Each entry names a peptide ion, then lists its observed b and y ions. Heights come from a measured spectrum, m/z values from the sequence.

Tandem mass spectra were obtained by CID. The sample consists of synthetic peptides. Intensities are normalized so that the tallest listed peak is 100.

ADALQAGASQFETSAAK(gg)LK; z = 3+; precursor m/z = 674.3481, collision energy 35
* 258.108 Th, 9 [b3]
* 260.197 Th, 2 [y2]
* 371.193 Th, 12 [b4]
* 416.748 Th, 6 [y7^2]
* 481.269 Th, 6 [y8^2]
* 499.251 Th, 13 [b5]
* 502.335 Th, 6 [y3]
* 554.803 Th, 2 [y9^2]
* 570.288 Th, 13 [b6]
* 573.372 Th, 8 [y4]
* 618.833 Th, 3 [y10^2]
* 627.310 Th, 3 [b7]
* 644.409 Th, 6 [y5]
* 662.349 Th, 15 [y11^2]
* 697.867 Th, 7 [y12^2]
* 698.347 Th, 9 [b8]
* 726.378 Th, 95 [y13^2]
* 731.441 Th, 5 [y6]
* 761.897 Th, 100 [y14^2]
* 825.926 Th, 98 [y15^2]
* 832.489 Th, 4 [y7]
* 881.424 Th, 1 [b17^2]
* 882.468 Th, 30 [y16^2]
* 913.437 Th, 1 [b10]
* 917.987 Th, 19 [y17^2]
* 937.966 Th, 2 [b18^2]
* 961.531 Th, 2 [y8]
* 975.500 Th, 1 [y18^2]
* 1060.506 Th, 1 [b11]
* 1108.600 Th, 1 [y9]

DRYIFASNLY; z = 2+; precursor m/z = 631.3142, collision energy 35
* 182.081 Th, 2 [y1]
* 272.135 Th, 1 [b2]
* 295.165 Th, 5 [y2]
* 383.698 Th, 1 [b6^2]
* 409.208 Th, 3 [y3]
* 435.199 Th, 2 [b3]
* 484.235 Th, 11 [b8^2]
* 496.240 Th, 10 [y4]
* 540.777 Th, 100 [b9^2]
* 548.283 Th, 17 [b4]
* 567.277 Th, 5 [y5]
* 695.351 Th, 10 [b5]
* 714.346 Th, 11 [y6]
* 766.388 Th, 19 [b6]
* 853.420 Th, 7 [b7]
* 967.463 Th, 19 [b8]
* 990.493 Th, 1 [y8]
* 1080.547 Th, 16 [b9]

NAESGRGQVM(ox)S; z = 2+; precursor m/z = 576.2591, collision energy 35
* 186.087 Th, 7 [b2]
* 253.085 Th, 20 [y2]
* 315.130 Th, 10 [b3]
* 352.154 Th, 13 [y3]
* 402.162 Th, 6 [b4]
* 450.220 Th, 7 [b9^2]
* 459.183 Th, 3 [b5]
* 480.212 Th, 5 [y4]
* 483.719 Th, 25 [y9^2]
* 519.238 Th, 12 [y10^2]
* 523.738 Th, 100 [b10^2]
* 537.234 Th, 8 [y5]
* 615.284 Th, 10 [b6]
* 672.306 Th, 3 [b7]
* 693.335 Th, 2 [y6]
* 750.356 Th, 20 [y7]
* 800.365 Th, 22 [b8]
* 837.388 Th, 42 [y8]
* 899.433 Th, 49 [b9]
* 966.431 Th, 17 [y9]

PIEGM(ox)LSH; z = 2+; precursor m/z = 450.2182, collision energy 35
* 156.077 Th, 18 [y1]
* 211.144 Th, 33 [b2]
* 243.109 Th, 6 [y2]
* 340.187 Th, 16 [b3]
* 356.193 Th, 4 [y3]
* 397.208 Th, 2 [b4]
* 401.692 Th, 5 [y7^2]
* 503.228 Th, 2 [y4]
* 544.244 Th, 2 [b5]
* 560.250 Th, 30 [y5]
* 657.328 Th, 4 [b6]
* 689.292 Th, 100 [y6]
* 744.360 Th, 11 [b7]
* 802.376 Th, 11 [y7]

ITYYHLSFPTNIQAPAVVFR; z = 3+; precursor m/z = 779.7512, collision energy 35
* 322.187 Th, 4 [y2]
* 344.711 Th, 12 [y6^2]
* 380.229 Th, 3 [y7^2]
* 421.256 Th, 8 [y3]
* 444.259 Th, 4 [y8^2]
* 500.801 Th, 5 [y9^2]
* 520.324 Th, 5 [y4]
* 557.822 Th, 2 [y10^2]
* 591.361 Th, 4 [y5]
* 608.346 Th, 3 [y11^2]
* 656.872 Th, 29 [y12^2]
* 669.330 Th, 23 [b11^2]
* 678.325 Th, 4 [b5]
* 688.414 Th, 100 [y6]
* 725.872 Th, 44 [b12^2]
* 730.406 Th, 13 [y13^2]
* 759.451 Th, 62 [y7]
* 789.901 Th, 7 [b13^2]
* 791.409 Th, 6 [b6]
* 825.420 Th, 62 [b14^2]
* 830.464 Th, 1 [y15^2]
* 878.441 Th, 9 [b7]
* 887.510 Th, 79 [y8]
* 898.994 Th, 1 [y16^2]
* 909.465 Th, 2 [b16^2]
* 958.999 Th, 3 [b17^2]
* 1000.594 Th, 8 [y9]
* 1008.533 Th, 13 [b18^2]
* 1025.509 Th, 32 [b8]
* 1062.057 Th, 6 [y18^2]
* 1114.637 Th, 2 [y10]
* 1223.609 Th, 4 [b10]
* 1337.652 Th, 7 [b11]
* 1450.737 Th, 5 [b12]
* 1649.832 Th, 3 [b14]

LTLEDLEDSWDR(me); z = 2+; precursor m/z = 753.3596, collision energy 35
* 215.139 Th, 2 [b2]
* 304.162 Th, 7 [y2]
* 328.223 Th, 3 [b3]
* 457.266 Th, 13 [b4]
* 490.241 Th, 20 [y3]
* 525.230 Th, 2 [y8^2]
* 572.293 Th, 25 [b5]
* 577.273 Th, 35 [y4]
* 589.752 Th, 6 [y9^2]
* 646.294 Th, 77 [y10^2]
* 685.377 Th, 27 [b6]
* 692.300 Th, 83 [y5]
* 696.818 Th, 19 [y11^2]
* 814.419 Th, 22 [b7]
* 821.342 Th, 100 [y6]
* 929.446 Th, 19 [b8]
* 934.427 Th, 45 [y7]
* 1016.478 Th, 10 [b9]
* 1049.453 Th, 88 [y8]
* 1178.496 Th, 53 [y9]
* 1202.558 Th, 5 [b10]
* 1291.580 Th, 29 [y10]
* 1317.584 Th, 11 [b11]
* 1392.628 Th, 2 [y11]

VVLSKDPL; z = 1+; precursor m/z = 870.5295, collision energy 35
* 399.260 Th, 6 [b4]
* 472.277 Th, 2 [y4]
* 527.355 Th, 13 [b5]
* 559.309 Th, 6 [y5]
* 642.382 Th, 100 [b6]
* 672.393 Th, 10 [y6]
* 739.435 Th, 6 [b7]

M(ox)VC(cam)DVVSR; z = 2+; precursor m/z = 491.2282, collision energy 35
* 175.119 Th, 5 [y1]
* 247.111 Th, 27 [b2]
* 262.151 Th, 30 [y2]
* 288.161 Th, 1 [y5^2]
* 361.219 Th, 31 [y3]
* 368.176 Th, 7 [y6^2]
* 407.142 Th, 19 [b3]
* 417.711 Th, 2 [y7^2]
* 460.288 Th, 18 [y4]
* 522.169 Th, 8 [b4]
* 575.315 Th, 33 [y5]
* 621.237 Th, 12 [b5]
* 720.305 Th, 15 [b6]
* 735.345 Th, 100 [y6]
* 807.338 Th, 5 [b7]
* 834.414 Th, 25 [y7]

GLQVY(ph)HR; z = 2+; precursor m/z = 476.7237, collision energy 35
* 171.113 Th, 13 [b2]
* 175.119 Th, 6 [y1]
* 299.171 Th, 32 [b3]
* 312.178 Th, 19 [y2]
* 391.671 Th, 62 [y5^2]
* 398.240 Th, 8 [b4]
* 448.213 Th, 10 [y6^2]
* 555.208 Th, 76 [y3]
* 641.269 Th, 5 [b5]
* 654.276 Th, 100 [y4]
* 778.328 Th, 7 [b6]
* 782.335 Th, 5 [y5]

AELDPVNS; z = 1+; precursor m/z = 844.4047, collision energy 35
* 416.214 Th, 100 [y4]
* 429.198 Th, 6 [b4]
* 526.251 Th, 4 [b5]
* 531.241 Th, 23 [y5]
* 625.319 Th, 71 [b6]
* 644.325 Th, 14 [y6]
* 739.362 Th, 90 [b7]

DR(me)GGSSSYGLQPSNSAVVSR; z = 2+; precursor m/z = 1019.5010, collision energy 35
* 460.288 Th, 1 [y4]
* 531.325 Th, 2 [y5]
* 618.357 Th, 1 [y6]
* 732.400 Th, 2 [y7]
* 789.861 Th, 1 [b16^2]
* 819.432 Th, 1 [y8]
* 824.353 Th, 2 [b8]
* 839.395 Th, 1 [b17^2]
* 916.485 Th, 19 [y9]
* 961.988 Th, 100 [y19^2]
* 994.459 Th, 4 [b10]
* 1044.543 Th, 4 [y10]
* 1122.517 Th, 13 [b11]
* 1157.627 Th, 1 [y11]
* 1214.649 Th, 6 [y12]
* 1306.602 Th, 1 [b13]
* 1377.712 Th, 2 [y13]
* 1464.744 Th, 3 [y14]
* 1695.830 Th, 1 [y17]
* 1752.851 Th, 2 [y18]
* 1863.883 Th, 2 [b19]